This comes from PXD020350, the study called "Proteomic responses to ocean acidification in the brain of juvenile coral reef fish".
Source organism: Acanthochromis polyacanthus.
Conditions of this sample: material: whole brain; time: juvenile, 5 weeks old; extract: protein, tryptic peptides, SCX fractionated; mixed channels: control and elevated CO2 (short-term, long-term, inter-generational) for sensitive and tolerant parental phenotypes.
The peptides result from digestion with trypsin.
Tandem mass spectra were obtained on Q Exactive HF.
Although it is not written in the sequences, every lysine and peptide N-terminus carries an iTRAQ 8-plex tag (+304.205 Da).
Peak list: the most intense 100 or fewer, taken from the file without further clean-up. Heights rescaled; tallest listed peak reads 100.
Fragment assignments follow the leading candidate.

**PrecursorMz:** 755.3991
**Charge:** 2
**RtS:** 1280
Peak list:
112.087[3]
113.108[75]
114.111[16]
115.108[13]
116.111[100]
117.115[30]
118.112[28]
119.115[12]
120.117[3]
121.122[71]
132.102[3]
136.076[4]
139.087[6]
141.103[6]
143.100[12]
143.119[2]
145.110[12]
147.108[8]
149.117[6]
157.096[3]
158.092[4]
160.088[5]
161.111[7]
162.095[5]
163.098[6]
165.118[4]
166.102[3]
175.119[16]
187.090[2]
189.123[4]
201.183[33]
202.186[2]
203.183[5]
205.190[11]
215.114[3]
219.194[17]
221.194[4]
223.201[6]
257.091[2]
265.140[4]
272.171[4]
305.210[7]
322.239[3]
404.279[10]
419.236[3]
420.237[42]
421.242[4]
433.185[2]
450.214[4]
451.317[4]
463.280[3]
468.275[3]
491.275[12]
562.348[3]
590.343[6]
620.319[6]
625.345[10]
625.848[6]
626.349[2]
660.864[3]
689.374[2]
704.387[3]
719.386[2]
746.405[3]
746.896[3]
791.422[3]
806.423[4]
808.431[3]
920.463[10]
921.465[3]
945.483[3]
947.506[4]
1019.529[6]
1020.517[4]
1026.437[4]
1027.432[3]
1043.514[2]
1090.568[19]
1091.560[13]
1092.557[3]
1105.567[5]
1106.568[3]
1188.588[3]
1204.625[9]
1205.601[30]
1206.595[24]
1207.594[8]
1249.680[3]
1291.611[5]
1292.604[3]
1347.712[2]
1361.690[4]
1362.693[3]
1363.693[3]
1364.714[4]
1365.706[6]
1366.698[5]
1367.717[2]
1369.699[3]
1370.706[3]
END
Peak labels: 175.119 y1, 450.214 y4, 620.319 y6, 719.386 y7, 806.423 y8, 920.463 y9, 1019.529 y10, 1090.568 y11, 420.237 b1, 491.275 b2, 590.343 b3, 704.387 b4, 791.422 b5, 947.506 b7, 158.092 y1-NH3, 215.114 y2-NH3, 433.185 y4-NH3, 463.280 a2, 562.348 a3, 746.405 parent-H2O²⁺, 746.896 parent-NH3²⁺, 112.087 imm R-NH3, 305.210 intact tag, 113.108 tag reporter, 114.111 tag reporter, 115.108 tag reporter, 116.111 tag reporter, 117.115 tag reporter, 118.112 tag reporter, 119.115 tag reporter, 120.117 tag reporter, 121.122 tag reporter, 421.242 b1+i, 921.465 y9+i
Top candidate: DAVNSVGLSMGR (confidence 0.99)
Modified residues: only the fixed ones | Calculated monoisotopic mass: 1508.7924 Da | Mass error: -5.8 ppm | Bonds covered: 9 of 11 | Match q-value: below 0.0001